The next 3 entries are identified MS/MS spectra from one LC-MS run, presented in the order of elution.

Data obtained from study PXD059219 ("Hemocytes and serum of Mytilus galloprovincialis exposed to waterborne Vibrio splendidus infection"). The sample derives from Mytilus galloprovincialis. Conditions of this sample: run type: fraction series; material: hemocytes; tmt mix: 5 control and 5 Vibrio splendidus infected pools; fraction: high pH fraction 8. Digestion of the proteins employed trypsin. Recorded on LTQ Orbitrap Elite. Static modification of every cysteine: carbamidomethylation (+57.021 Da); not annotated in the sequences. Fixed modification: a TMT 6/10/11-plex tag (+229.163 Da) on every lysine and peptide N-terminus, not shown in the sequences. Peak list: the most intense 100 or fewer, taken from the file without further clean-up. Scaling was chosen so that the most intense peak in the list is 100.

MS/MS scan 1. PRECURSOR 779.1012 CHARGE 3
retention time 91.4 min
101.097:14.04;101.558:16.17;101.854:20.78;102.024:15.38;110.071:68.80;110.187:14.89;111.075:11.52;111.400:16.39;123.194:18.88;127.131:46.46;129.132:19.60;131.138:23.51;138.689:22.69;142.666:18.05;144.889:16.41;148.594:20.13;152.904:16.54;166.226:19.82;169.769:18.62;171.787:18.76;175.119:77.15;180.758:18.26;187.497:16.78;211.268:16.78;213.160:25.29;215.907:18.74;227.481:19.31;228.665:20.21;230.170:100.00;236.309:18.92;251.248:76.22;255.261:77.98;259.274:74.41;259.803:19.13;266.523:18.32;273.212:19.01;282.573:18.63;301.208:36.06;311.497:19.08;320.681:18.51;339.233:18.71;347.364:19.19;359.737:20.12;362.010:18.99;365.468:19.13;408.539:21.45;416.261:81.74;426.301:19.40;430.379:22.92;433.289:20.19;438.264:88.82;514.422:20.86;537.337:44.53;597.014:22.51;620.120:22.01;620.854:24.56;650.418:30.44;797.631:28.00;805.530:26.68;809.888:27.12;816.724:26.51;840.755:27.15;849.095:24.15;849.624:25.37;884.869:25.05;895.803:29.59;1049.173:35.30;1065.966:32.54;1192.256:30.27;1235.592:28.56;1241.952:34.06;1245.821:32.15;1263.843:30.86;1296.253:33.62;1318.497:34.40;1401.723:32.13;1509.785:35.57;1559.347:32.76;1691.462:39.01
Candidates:
1. AHVIVMAATNRPNSIDGALR: very likely
Precursor error: +1.0 ppm
Bond coverage: 6 of 19
From protein: Transitional endoplasmic reticulum ATPase (MGAL_10B073396, A0A8B6DJV9)
Taxon: Mytilus galloprovincialis
Residues the ladder does not order: V5-D16, G17-L19
Ion assignments: 110.07 -> immonium H, 111.08 -> immonium H isotope, 127.13 -> tag reporter, 129.13 -> tag reporter, 131.14 -> tag reporter, 175.12 -> y1, 230.17 -> intact tag, 273.21 -> a1, 301.21 -> b1, 416.26 -> y4, 438.26 -> b2, 537.34 -> b3, 650.42 -> b4

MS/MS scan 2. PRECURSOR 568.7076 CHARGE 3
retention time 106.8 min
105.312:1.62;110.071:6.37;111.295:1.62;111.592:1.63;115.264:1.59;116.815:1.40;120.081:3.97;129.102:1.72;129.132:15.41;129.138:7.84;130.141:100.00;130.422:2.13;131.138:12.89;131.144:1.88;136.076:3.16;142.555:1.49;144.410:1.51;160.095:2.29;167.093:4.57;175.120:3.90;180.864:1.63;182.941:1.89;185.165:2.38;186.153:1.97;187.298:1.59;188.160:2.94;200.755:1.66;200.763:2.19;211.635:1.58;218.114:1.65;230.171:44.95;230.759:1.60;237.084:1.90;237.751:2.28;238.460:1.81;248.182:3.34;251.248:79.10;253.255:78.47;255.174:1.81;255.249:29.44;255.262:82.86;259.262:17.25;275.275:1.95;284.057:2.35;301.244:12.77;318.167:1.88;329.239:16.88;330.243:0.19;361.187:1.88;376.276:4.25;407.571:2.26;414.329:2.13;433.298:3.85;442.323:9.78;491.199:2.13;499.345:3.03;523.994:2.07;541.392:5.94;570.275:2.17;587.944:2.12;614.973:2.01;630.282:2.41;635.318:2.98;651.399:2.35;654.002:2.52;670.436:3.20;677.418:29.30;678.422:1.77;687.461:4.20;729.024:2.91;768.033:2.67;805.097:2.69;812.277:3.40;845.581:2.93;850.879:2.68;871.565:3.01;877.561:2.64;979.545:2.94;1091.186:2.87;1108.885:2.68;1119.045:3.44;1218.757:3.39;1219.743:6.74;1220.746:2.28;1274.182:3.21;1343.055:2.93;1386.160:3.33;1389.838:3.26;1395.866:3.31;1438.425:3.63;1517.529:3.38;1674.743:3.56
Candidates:
1. VIVEKPFGK: very likely
Precursor error: +3.3 ppm
Bond coverage: 7 of 8
From protein: Glucose-6-phosphate 1-dehydrogenase (MGAL_10B052569, A0A8B6F4F8)
Taxon: Mytilus galloprovincialis
Residues the ladder does not order: P6-F7
Ion assignments: 120.08 -> immonium F, 129.13 -> tag reporter, 129.14 -> tag reporter, 130.14 -> tag reporter, 131.14 -> tag reporter, 131.14 -> tag reporter, 230.17 -> intact tag, 301.24 -> a1, 329.24 -> b1, 330.24 -> b1 isotope, 376.28 -> y1, 414.33 -> a2, 433.30 -> y2, 442.32 -> b2, 541.39 -> b3, 670.44 -> b4, 677.42 -> y4, 678.42 -> y4 isotope

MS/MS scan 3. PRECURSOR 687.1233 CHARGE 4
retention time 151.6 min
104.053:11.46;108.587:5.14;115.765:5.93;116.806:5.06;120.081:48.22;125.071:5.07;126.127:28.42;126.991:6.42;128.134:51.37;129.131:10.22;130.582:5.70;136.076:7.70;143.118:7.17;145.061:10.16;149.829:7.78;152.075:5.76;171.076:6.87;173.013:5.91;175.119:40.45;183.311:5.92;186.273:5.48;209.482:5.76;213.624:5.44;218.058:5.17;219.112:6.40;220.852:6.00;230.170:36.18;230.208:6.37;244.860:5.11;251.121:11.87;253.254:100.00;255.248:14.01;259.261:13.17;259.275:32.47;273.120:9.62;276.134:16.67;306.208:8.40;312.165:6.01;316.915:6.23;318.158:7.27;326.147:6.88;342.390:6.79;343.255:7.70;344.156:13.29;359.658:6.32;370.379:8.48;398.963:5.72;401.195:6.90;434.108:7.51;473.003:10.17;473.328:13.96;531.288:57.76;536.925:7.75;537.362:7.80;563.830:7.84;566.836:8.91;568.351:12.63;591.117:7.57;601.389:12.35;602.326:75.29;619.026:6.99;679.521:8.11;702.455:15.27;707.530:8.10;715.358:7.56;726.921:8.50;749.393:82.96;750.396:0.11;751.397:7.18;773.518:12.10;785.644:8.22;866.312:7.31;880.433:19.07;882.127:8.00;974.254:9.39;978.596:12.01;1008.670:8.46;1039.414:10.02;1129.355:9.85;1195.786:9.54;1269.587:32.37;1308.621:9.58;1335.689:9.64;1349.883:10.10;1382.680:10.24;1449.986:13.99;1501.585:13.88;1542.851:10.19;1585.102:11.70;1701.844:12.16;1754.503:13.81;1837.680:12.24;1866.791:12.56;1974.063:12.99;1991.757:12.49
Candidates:
1. KDLYANTVLSGGSTMFAGIADR: very likely
Precursor error: +2.5 ppm
Bond coverage: 9 of 21
From protein: Actin beta/gamma 1 (MGAL_10B046341, A0A8B6ERS1)
Taxon: Mytilus galloprovincialis
Residues the ladder does not order: K1-D2, L3-Y4, A5-V8, S10-T14, G18-D21
Ion assignments: 104.05 -> immonium M, 120.08 -> immonium F, 126.13 -> tag reporter, 128.13 -> tag reporter, 129.13 -> tag reporter, 136.08 -> immonium Y, 175.12 -> y1, 230.17 -> intact tag, 273.12 -> y2-NH3, 276.13 -> internal FAG, 344.16 -> y3-NH3, 531.29 -> y5, 602.33 -> y6, 702.46 -> b2, 749.39 -> y7, 750.40 -> y7 isotope, 880.43 -> y8, 978.60 -> b4, 1269.59 -> y13, 1382.68 -> y14